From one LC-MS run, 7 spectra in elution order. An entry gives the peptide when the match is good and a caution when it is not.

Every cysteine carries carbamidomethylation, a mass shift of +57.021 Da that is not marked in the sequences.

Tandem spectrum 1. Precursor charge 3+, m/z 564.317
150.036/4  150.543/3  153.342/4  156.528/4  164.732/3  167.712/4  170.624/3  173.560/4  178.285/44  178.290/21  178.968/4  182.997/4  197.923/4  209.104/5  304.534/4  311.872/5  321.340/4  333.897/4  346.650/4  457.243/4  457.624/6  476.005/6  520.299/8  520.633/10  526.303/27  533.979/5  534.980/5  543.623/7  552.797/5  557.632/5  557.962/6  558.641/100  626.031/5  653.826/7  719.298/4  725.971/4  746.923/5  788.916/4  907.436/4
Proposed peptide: unassigned
Measured neutral mass: 1689.929 Da

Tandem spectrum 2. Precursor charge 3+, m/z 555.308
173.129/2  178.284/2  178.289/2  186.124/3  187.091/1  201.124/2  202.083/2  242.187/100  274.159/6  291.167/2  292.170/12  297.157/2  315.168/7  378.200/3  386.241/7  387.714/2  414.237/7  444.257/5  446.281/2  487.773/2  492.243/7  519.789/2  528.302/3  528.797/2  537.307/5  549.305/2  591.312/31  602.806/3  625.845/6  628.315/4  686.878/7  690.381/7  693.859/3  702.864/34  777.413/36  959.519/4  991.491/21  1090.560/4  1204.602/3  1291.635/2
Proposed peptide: none found
Measured neutral mass: 1662.902 Da

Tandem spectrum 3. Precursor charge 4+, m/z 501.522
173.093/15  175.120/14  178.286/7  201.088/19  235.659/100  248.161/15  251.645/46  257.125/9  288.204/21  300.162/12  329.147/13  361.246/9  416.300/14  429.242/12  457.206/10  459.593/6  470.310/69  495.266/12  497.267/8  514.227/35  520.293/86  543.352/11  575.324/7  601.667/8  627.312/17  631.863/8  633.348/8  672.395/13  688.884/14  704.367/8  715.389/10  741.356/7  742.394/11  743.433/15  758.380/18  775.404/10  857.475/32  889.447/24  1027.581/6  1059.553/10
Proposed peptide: not identified
Measured neutral mass: 2002.059 Da

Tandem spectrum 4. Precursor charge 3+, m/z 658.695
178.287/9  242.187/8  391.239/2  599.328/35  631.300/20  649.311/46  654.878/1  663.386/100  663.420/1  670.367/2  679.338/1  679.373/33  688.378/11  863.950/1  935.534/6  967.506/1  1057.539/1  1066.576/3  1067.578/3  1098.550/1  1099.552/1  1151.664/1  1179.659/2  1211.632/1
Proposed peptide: unassigned
Measured neutral mass: 1973.063 Da

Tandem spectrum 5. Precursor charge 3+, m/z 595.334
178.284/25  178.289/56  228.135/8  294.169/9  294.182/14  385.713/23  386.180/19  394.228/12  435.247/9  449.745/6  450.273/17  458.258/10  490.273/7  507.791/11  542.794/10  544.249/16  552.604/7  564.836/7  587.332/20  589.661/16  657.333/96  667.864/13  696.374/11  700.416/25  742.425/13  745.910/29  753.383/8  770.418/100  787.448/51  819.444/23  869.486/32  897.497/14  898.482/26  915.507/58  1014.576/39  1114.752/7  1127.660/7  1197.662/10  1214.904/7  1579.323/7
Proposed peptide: none found
Measured neutral mass: 1782.980 Da

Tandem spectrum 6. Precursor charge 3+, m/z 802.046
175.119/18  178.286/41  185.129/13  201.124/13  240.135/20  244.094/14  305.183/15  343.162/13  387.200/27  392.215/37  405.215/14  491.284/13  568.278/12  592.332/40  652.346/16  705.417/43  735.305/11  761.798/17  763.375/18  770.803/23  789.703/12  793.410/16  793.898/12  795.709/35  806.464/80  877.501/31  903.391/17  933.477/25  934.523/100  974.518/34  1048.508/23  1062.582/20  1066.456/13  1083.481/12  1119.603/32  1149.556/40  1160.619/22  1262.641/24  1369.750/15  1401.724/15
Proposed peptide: unidentified
Measured neutral mass: 2403.116 Da

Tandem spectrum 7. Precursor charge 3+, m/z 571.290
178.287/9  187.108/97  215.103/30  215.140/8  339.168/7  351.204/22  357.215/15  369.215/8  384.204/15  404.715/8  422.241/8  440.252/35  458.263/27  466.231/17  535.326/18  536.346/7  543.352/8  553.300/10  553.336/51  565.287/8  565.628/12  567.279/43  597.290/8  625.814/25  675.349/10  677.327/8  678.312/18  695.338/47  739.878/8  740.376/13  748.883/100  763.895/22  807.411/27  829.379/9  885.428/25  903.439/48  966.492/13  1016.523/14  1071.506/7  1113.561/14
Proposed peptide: unknown
Measured neutral mass: 1710.848 Da

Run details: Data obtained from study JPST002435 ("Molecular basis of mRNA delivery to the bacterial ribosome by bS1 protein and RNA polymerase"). organism=Escherichia coli. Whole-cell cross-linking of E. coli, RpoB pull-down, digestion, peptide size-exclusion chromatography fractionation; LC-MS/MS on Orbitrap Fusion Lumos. Sample details: fraction: peptide SEC fraction 10. Cleaved with trypsin. Instrument used: Orbitrap Fusion Lumos. Fragmentation used: HCD.